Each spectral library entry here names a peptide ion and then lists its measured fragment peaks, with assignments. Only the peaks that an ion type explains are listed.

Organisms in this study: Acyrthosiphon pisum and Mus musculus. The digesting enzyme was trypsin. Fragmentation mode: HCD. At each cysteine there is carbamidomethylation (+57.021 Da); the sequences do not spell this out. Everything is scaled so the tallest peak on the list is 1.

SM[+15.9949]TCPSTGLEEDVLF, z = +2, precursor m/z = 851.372
picco 120.081 int. 1.00 "imm(F)"
picco 133.043 int. 0.22 "imm(C(cam))"
picco 166.086 int. 0.45 "y1"
picco 235.075 int. 0.50 "b2"
picco 279.170 int. 0.54 "y2"
picco 318.111 int. 0.24 "b3-H2O"
picco 336.122 int. 0.25 "b3"
picco 468.157 int. 0.15 "a4"
picco 478.143 int. 0.33 "b4-H2O"
picco 496.153 int. 0.33 "b4"
picco 763.277 int. 0.16 "b7-H2O"
picco 820.296 int. 0.23 "b8-H2O"
picco 838.308 int. 0.33 "b8"
picco 933.381 int. 0.16 "b9-H2O"
picco 951.388 int. 0.18 "b9"
picco 1324.503 int. 0.23 "b12"
Conf.: firm, 99%

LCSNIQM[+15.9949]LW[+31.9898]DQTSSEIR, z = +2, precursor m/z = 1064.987
picco 133.043 int. 0.13 "imm(C(cam))"
picco 175.119 int. 0.44 "y1"
picco 202.082 int. 0.31 "internal SN"
picco 242.150 int. 0.08 "internal IQ"
picco 246.127 int. 0.19 "a2"
picco 248.070 int. 0.13 "internal CS"
picco 274.122 int. 0.69 "b2"
picco 288.203 int. 0.44 "y2"
picco 315.167 int. 0.17 "internal SNI"
picco 344.102 int. 0.11 "internal CSN-H2O"
picco 361.154 int. 0.15 "b3"
picco 362.113 int. 0.31 "internal CSN"
picco 389.185 int. 0.09 "internal IQM[+15.9949]"
picco 417.246 int. 0.11 "y3"
picco 447.203 int. 0.16 "a4"
picco 457.187 int. 0.23 "b4-H2O"
picco 458.170 int. 0.10 "b4-NH3"
picco 475.197 int. 0.44 "b4"
picco 504.278 int. 0.24 "y4"
picco 560.286 int. 0.18 "a5"
picco 588.281 int. 0.24 "b5"
picco 591.310 int. 0.44 "y5"
picco 692.357 int. 0.45 "y6"
picco 802.406 int. 0.10 "y7-H2O"
picco 803.389 int. 0.19 "y7-NH3"
picco 820.416 int. 0.94 "y7"
picco 935.443 int. 0.56 "y8"
picco 1136.487 int. 0.71 "y9-NH3"
picco 1153.513 int. 0.79 "y9"
picco 1266.597 int. 0.92 "y10"
picco 1349.634 int. 0.96 "y11-CH4SO"
picco 1413.633 int. 0.37 "y11"
picco 1477.692 int. 1.00 "y12-CH4SO"
picco 1524.666 int. 0.15 "y12-NH3"
picco 1541.691 int. 0.28 "y12"
picco 1590.776 int. 0.26 "y13-CH4SO"
picco 1704.820 int. 0.11 "y14-CH4SO"
picco 1791.851 int. 0.20 "y15-CH4SO"
Conf.: good, 90%

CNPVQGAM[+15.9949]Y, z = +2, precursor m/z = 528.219
picco 133.043 int. 0.46 "a1"
picco 136.076 int. 0.92 "imm(Y)"
picco 182.081 int. 0.46 "y1"
picco 257.124 int. 0.15 "internal QGA"
picco 258.055 int. 0.36 "b2-NH3"
picco 265.118 int. 0.73 "y2-CH4SO"
picco 275.081 int. 1.00 "b2"
picco 276.102 int. 0.13 "internal GAM[+15.9949]"
picco 325.187 int. 0.57 "internal PVQ"
picco 329.116 int. 0.38 "y2"
picco 355.107 int. 0.17 "b3-NH3"
picco 372.134 int. 0.27 "b3"
picco 382.209 int. 0.23 "internal PVQG"
picco 393.177 int. 0.16 "y4-CH4SO"
picco 443.207 int. 0.20 "a4"
picco 453.246 int. 0.21 "internal PVQGA"
picco 454.176 int. 0.13 "b4-NH3"
picco 471.202 int. 0.38 "b4"
picco 639.255 int. 0.32 "b6-NH3"
picco 656.280 int. 0.66 "b6"
picco 710.293 int. 0.20 "b7-NH3"
picco 717.354 int. 0.16 "y7-CH4SO"
picco 727.319 int. 0.28 "b7"
Conf.: firm, 99%

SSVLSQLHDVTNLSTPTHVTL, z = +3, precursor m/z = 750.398
picco 110.071 int. 1.00 "imm(H)"
picco 147.076 int. 0.21 "a2"
picco 157.061 int. 0.07 "b2-H2O"
picco 159.113 int. 0.07 "internal SV-CO"
picco 175.071 int. 0.25 "b2"
picco 187.108 int. 0.06 "internal SV"
picco 200.139 int. 0.07 "internal NL-CO"
picco 201.123 int. 0.08 "internal LS"
picco 209.140 int. 0.09 "internal HV-CO"
picco 216.098 int. 0.15 "internal SQ"
picco 228.134 int. 0.06 "internal NL"
picco 233.150 int. 0.07 "y2"
picco 237.135 int. 0.18 "internal HV"
picco 251.151 int. 0.05 "internal LH"
picco 253.093 int. 0.09 "internal HD"
picco 256.129 int. 0.60 "b3-H2O"
picco 274.140 int. 0.21 "b3"
picco 318.157 int. 0.06 "internal PTH-H2O"
picco 329.182 int. 0.07 "internal LSQ"
picco 336.167 int. 0.15 "internal PTH"
picco 338.183 int. 0.07 "internal THV"
picco 366.178 int. 0.14 "internal LHD"
picco 435.236 int. 0.19 "internal PTHV"
picco 469.277 int. 0.13 "y4"
picco 536.283 int. 0.18 "internal PTHVT"
picco 667.378 int. 0.28 "y6"
picco 768.427 int. 0.11 "y7"
picco 855.458 int. 0.14 "y8"
picco 967.485 int. 0.14 "b9"
picco 1066.557 int. 0.11 "b10"
picco 1149.591 int. 0.08 "b11-H2O"
picco 1167.603 int. 0.06 "b11"
picco 1281.644 int. 0.11 "b12"
Conf.: firm, 99%

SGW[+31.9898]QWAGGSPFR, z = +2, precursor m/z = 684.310
picco 117.066 int. 0.05 "a2"
picco 120.081 int. 0.10 "imm(F)"
picco 145.061 int. 0.15 "b2"
picco 158.092 int. 0.05 "y1-NH3"
picco 159.092 int. 0.14 "imm(W)"
picco 175.119 int. 0.26 "y1"
picco 245.129 int. 0.04 "internal PF"
picco 335.135 int. 0.06 "a3"
picco 347.135 int. 0.06 "internal W[+31.9898]Q"
picco 363.130 int. 0.21 "b3"
picco 402.213 int. 0.20 "y3-NH3"
picco 419.242 int. 0.13 "y3"
picco 491.188 int. 0.07 "b4"
picco 506.273 int. 0.05 "y4"
picco 563.294 int. 0.12 "y5"
picco 620.316 int. 0.73 "y6"
picco 691.353 int. 1.00 "y7"
picco 877.432 int. 0.68 "y8"
picco 988.465 int. 0.15 "y9-NH3"
picco 1005.491 int. 0.20 "y9"
Conf.: good, 90%